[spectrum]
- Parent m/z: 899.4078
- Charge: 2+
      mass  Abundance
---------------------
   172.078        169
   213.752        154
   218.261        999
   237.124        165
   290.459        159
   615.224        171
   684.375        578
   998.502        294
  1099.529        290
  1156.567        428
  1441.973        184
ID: TYTM[Oxidation]EGTAENPGINQR [fairly high, 90%]
PTMs: oxidation on M4
Elemental formula: C73H116N22O29S
Monoisotopic mass: 1796.7999 Da
Share of listed intensity explained: 49%
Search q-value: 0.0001
From protein: Kinesin-like protein KIFC3 (KIFC3, Q9BVG8)
Protein's organism: Homo sapiens
Observed mass: 1796.801 Da
Matched peaks:
a2	237.124
y6	684.375
y9	998.502
y10	1099.529
y11	1156.567

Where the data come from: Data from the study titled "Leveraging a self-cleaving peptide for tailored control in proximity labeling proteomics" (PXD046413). Organism of origin: Homo sapiens. The sample was digested using trypsin. Data acquired on Q Exactive HF. Peaks come from MaxQuant's processed lists, in which most multiply charged fragments are given as 1+.